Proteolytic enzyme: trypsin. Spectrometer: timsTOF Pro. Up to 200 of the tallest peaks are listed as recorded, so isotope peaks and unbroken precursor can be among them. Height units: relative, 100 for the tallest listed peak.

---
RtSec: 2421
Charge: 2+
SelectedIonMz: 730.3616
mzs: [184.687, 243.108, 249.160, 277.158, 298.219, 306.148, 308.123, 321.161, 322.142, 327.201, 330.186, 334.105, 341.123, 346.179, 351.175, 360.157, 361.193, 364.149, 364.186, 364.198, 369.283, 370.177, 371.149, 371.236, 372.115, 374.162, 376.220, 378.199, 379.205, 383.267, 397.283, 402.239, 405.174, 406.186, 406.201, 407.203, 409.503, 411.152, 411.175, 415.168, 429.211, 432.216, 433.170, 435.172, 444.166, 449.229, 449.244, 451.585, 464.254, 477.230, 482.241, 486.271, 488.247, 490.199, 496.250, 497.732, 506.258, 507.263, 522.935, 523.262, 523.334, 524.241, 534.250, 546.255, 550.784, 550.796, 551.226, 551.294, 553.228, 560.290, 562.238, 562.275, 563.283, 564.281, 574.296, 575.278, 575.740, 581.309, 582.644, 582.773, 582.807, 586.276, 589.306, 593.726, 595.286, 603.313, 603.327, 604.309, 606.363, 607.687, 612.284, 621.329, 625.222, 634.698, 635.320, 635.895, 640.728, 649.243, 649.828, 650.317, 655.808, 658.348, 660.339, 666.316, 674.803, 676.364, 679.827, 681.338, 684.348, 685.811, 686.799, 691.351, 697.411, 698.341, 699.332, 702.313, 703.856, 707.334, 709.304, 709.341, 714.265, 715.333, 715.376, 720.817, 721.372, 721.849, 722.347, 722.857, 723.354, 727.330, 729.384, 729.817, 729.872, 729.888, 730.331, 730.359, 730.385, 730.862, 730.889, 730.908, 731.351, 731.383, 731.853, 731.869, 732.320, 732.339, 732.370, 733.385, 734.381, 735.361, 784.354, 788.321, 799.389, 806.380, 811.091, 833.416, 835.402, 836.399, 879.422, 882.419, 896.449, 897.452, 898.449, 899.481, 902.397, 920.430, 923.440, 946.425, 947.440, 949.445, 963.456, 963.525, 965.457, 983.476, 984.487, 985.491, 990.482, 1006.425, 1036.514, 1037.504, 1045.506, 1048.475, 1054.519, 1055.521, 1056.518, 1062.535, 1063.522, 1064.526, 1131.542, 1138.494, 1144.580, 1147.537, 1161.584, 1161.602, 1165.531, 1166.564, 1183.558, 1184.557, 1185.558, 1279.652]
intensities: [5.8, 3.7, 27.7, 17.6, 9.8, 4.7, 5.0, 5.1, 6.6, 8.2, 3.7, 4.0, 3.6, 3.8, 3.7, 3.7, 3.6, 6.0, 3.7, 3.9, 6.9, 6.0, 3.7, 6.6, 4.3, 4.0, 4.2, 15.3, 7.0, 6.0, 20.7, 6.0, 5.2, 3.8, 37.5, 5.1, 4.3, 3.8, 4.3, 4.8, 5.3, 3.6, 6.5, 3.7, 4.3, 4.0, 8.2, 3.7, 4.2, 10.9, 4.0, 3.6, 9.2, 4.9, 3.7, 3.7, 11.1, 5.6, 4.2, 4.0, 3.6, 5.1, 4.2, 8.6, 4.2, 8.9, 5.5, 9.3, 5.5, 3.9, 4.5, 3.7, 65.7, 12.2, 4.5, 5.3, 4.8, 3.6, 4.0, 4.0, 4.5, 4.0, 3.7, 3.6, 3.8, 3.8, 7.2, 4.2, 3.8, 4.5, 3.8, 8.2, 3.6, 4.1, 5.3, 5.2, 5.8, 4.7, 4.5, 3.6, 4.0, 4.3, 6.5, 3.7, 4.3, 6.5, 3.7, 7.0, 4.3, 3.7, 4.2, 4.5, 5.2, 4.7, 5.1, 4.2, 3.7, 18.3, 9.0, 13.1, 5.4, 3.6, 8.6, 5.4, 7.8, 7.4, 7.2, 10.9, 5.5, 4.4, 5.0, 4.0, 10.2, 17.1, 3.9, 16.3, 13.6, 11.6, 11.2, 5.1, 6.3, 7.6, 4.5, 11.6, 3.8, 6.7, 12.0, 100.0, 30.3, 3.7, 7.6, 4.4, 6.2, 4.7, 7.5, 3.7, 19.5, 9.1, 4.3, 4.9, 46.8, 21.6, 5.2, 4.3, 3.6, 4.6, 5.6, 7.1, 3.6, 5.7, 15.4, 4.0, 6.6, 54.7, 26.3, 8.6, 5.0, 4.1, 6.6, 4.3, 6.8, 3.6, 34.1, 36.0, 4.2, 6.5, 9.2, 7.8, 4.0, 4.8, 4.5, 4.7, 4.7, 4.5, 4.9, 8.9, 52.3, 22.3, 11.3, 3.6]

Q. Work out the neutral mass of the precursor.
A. Neutral mass = 2 × (m/z − 1.00728) = 1458.709 Da.

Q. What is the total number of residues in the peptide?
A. The peptide has 14 residues.

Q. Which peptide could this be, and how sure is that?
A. YLEASYGLGQGSSK (firm)

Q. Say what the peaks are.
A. 243.108 internal GQG, 249.160 a2, 277.158 b2, 308.123 internal SYG, 322.142 internal ASY, 378.199 y4, 379.205 y4+i, 406.201 b3, 407.203 b3+i, 449.244 a4, 477.230 b4, 488.247 y5-H2O, 506.258 y5, 507.263 y5+i, 546.255 b5-H2O, 563.283 y6, 564.281 y6+i, 658.348 y7-H2O, 676.364 y7, 699.332 a6, 715.376 y8-H2O, 721.849 p-NH3²⁺, 722.347 p-NH3²⁺+i, 727.330 b6, 730.359 p²⁺, 730.862 p²⁺+i, 733.385 y8, 784.354 b7, 879.422 b8-H2O, 896.449 y9, 897.452 y9+i, 898.449 y9+2i, 983.476 y10, 984.487 y10+i, 985.491 y10+2i, 1036.514 y11-H2O, 1037.504 y11-NH3, 1054.519 y11, 1055.521 y11+i, 1056.518 y11+2i, 1183.558 y12, 1184.557 y12+i, 1185.558 y12+2i

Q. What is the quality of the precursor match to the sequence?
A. Error in ppm: +6.6 (calculated m/z 730.3568).

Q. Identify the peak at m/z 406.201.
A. m/z: 406.201 | Ion: b3 | Description: the first 3 residues (YLE), charge 1+

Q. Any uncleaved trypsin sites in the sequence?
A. No, none.

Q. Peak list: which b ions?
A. b2, b3, b4, b6 and b7.